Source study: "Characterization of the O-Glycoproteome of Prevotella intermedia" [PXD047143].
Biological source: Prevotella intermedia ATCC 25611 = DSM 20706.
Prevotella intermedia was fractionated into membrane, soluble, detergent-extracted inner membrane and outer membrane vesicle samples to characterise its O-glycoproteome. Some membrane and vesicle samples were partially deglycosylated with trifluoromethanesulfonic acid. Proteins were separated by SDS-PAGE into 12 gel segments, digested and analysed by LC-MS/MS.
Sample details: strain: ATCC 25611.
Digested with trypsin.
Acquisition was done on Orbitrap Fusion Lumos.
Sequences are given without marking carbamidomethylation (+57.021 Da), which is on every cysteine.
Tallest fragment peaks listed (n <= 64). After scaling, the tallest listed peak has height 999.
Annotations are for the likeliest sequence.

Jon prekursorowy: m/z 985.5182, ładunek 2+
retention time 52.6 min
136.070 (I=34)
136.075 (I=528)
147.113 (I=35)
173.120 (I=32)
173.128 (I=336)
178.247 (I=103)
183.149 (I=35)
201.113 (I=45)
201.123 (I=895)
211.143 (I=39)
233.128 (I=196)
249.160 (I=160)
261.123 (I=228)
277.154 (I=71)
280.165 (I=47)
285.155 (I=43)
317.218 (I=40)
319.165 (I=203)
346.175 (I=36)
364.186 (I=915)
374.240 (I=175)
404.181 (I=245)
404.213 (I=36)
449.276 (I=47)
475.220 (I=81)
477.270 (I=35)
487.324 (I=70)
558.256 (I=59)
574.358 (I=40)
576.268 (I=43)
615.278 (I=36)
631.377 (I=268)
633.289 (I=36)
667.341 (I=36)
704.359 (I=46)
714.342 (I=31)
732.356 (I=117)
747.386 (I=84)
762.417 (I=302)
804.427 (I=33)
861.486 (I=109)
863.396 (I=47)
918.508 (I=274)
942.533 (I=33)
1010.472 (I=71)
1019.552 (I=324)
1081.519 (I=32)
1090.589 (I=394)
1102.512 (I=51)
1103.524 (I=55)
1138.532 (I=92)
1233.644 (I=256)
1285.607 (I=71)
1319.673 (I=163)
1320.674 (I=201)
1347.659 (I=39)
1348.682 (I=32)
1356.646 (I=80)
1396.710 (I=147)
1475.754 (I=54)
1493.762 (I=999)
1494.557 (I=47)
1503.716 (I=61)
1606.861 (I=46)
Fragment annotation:
y1 147.113
y3 317.218
y4 374.240
y5 487.324
y6 574.358
y7 631.377
y8 762.417
y9 861.486
y10 918.508
y11 1019.552
y12 1090.589
y13 1233.644
y14 1396.710
y15 1493.762
y15^2 747.386
y16 1606.861
b2 201.123
b3 364.186
b4 477.270
y15-H2O 1475.754
b3-H2O 346.175
a2 173.128
a4 449.276
internal LP-CO 183.149
internal LP 211.143
internal PY-CO 233.128
internal YL-CO 249.160
internal PY 261.123
internal YL 277.154
internal PYE(+14.02) 404.181
internal PYE(+14.02)A 475.220
internal PYE(+14.02)AT 576.268
internal PYE(+14.02)ATG 633.289
Y immonium 136.075
Sequences that fit: {"TVYLPYE(+14.02)ATGVMGSIGGIK": "fairly high"}
PTMs: methylation on E7 | Error: -0.6 ppm | Cleavages seen: 16 of 18 | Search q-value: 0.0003 | Observed mass: 1969.022 Da | Stretches of unproven order: T1-V2, G17-I18